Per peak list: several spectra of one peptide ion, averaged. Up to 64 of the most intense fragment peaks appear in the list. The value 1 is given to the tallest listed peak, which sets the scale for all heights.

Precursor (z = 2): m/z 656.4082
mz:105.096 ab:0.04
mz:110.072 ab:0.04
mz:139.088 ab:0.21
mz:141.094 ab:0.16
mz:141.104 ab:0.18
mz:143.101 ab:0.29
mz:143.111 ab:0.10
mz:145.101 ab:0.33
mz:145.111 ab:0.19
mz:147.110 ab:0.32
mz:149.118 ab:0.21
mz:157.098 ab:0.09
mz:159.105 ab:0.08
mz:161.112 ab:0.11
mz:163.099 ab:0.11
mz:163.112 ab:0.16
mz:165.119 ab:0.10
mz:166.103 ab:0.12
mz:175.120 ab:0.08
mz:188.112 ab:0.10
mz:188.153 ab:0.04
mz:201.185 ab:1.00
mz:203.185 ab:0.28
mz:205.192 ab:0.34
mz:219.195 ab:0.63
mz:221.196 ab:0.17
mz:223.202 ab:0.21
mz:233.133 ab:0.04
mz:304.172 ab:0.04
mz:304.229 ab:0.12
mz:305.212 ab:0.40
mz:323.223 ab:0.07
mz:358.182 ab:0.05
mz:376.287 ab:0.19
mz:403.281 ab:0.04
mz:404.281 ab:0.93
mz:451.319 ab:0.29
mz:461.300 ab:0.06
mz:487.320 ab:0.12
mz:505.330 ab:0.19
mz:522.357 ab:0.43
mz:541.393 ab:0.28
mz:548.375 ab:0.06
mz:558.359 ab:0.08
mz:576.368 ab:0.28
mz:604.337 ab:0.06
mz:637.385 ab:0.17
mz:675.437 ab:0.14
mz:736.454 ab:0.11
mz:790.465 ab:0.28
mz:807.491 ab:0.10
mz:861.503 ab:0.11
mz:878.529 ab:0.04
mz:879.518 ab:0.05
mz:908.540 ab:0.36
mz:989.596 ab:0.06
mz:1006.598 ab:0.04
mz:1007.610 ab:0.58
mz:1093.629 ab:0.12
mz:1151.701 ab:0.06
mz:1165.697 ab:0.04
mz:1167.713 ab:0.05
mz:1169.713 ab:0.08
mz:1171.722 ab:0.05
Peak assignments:
- y1, 451.319
- y2, 522.357
- y3, 637.385
- y4, 736.454
- y5, 807.491
- y6, 908.540
- b1, 404.281
- b2, 505.330
- b3, 576.368
- b4, 675.437
- b5, 790.465
- b6, 861.503
- b2-H2O, 487.320
- b3-H2O, 558.359
- a1, 376.287
- a3, 548.375
- cleaved tag, 305.212
Top candidate: [+304.2054]-VTAVDAK[+304.2054]
Probability correct: 0.99
Elemental formula: C44[13C]14H102N14[15N]2O17
Monoisotopic mass: 1310.8019 Da
Share of listed intensity explained: 36%
Bond coverage: 6 of 6
From protein: Small ribosomal subunit protein bS1 (rpsA, P0AG67)
Residues: 458-464
Species: Escherichia coli
Residues whose order the peaks leave open: none

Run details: Species: Escherichia coli. The technique used to fragment the peptides was HCD.